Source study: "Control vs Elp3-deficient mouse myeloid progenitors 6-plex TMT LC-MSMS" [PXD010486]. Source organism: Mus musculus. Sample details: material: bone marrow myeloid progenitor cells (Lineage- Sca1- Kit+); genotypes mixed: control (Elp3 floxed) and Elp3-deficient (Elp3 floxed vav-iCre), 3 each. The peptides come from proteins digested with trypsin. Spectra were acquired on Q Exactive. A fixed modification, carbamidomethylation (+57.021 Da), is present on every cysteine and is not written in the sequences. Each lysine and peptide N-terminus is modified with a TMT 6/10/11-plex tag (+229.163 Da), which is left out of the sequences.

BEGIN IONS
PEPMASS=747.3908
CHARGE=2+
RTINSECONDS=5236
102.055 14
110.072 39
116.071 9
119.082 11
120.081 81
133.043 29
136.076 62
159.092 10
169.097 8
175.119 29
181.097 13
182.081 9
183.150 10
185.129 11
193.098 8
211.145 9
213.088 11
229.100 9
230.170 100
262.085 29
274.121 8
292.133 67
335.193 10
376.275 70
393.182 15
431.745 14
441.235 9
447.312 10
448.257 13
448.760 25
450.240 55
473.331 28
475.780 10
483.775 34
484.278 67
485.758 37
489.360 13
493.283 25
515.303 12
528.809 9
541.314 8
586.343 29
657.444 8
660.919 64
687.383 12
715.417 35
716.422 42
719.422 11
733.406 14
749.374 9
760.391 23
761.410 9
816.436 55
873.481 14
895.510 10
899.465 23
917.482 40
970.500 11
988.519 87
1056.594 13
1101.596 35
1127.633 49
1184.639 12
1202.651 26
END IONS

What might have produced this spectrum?
1. VGEATETALTCL	confident

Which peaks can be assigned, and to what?
- 102.055: immonium E
- 133.043: immonium C(cam)
- 230.170: intact tag
- 274.121: y2-H2O
- 292.133: y2
- 393.182: y3
- 515.303: b3
- 586.343: b4
- 687.383: b5
- 816.436: b6
- 899.465: b7-H2O
- 917.482: b7
- 970.500: b8-H2O
- 988.519: b8
- 1101.596: b9
- 1184.639: b10-H2O
- 1202.651: b10

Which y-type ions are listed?
y2 and y3.

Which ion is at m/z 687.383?
For m/z 687.383, the assignment is b5: the first 5 residues (VGEAT), charge 1+.